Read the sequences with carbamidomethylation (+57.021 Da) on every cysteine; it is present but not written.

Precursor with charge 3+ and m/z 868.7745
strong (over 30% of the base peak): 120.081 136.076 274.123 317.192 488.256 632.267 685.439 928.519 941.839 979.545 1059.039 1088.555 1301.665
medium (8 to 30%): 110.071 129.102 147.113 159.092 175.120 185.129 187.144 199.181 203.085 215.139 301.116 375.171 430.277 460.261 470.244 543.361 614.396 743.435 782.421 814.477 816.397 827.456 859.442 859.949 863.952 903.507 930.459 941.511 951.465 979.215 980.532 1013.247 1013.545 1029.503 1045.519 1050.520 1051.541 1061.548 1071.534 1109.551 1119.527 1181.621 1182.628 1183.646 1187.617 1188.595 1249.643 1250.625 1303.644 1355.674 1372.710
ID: MAALTPGFSGADIANVCNEAALIAAR (probable)
Theoretical neutral mass: 2603.2836 Da
Explained intensity: 54%
Bond coverage: 17 of 25
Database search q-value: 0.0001
Neutral mass: 2603.302 Da
Residues whose order the peaks leave open: M1-A2, P6-D12
Identified fragments:
175.120	y1
317.192	y3
430.277	y4
543.361	y5
614.396	y6
685.439	y7
814.477	y8
928.519	y9
1088.555	y10
1187.617	y11
1301.665	y12
1372.710	y13
1059.039	y21++
1109.551	y22++
203.085	b2
274.123	b3
488.256	b5
1119.527	b12
1303.644	b14
1071.534	y10-NH3
1355.674	y13-NH3
1050.520	y21-NH3++
470.244	b5-H2O
460.261	a5
185.129	int AL
187.144	int LT-CO
215.139	int LT
120.081	imm F

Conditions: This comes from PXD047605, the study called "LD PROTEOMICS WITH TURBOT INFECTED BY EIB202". Source organism: Scophthalmus maximus. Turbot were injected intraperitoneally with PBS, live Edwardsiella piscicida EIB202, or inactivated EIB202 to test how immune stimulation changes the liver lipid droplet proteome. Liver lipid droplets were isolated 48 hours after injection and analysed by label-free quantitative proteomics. Sample conditions: material: liver lipid droplets; time: 48 hours post-injection; treatment: PBS injection (control). Protease: trypsin. Fragmentation: HCD; instrument: Q Exactive HF.